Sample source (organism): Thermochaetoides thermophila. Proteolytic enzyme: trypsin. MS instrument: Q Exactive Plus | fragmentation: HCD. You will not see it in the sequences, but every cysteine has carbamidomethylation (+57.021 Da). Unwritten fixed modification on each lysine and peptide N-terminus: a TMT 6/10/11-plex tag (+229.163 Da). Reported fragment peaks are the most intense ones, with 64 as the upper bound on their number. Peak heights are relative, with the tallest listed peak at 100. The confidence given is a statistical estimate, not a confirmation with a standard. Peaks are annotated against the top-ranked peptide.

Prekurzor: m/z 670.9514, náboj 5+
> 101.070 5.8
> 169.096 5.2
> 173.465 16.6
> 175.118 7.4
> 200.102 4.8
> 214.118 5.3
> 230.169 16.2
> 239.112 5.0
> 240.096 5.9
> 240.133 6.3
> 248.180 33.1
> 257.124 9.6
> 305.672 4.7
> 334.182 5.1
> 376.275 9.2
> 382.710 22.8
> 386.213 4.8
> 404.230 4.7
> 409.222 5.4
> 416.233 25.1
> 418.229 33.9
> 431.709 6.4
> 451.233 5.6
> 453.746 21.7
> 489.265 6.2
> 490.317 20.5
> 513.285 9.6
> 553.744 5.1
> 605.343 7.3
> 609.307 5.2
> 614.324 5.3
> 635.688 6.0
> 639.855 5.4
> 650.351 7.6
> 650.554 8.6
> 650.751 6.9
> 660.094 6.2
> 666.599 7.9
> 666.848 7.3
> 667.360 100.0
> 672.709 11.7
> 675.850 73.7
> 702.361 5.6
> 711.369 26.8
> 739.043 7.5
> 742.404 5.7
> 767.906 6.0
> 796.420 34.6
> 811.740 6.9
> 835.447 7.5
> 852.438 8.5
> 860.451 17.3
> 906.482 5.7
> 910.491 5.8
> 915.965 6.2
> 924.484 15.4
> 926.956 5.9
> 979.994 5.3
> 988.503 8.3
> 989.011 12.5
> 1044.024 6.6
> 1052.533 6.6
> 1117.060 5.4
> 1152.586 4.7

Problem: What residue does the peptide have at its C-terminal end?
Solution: Lysine, written K.

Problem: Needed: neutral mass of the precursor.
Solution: Computed: 3349.721 Da. Method: (m/z − 1.00728) × 5.

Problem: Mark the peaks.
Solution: 376.28 is y1; 490.32 is y3; 605.34 is y4; 742.40 is y5; 675.85 is y10^2; 711.37 is y11^2; 767.91 is y12^2; 796.42 is y13^2; 860.45 is y14^2; 924.48 is y15^2; 988.50 is y16^2; 1052.53 is y17^2; 416.23 is b2; 513.29 is b3; 667.36 is b5; 835.45 is b7; 906.48 is b8; 666.85 is y10-H2O^2; 702.36 is y11-H2O^2; 915.97 is y15-NH3^2; 979.99 is y16-NH3^2; 1044.02 is y17-NH3^2; 169.10 is internal AP; 200.10 is internal AQ; 214.12 is internal AAA; 240.13 is internal PAA; 257.12 is internal QQ; 101.07 is imm. Q; 230.17 is intact tag; 989.01 is y16^2 iso1

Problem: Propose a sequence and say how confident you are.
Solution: DAPPGPAAAAAQQQQQGLAPPREEHN(deam)GGK
How sure: 0.99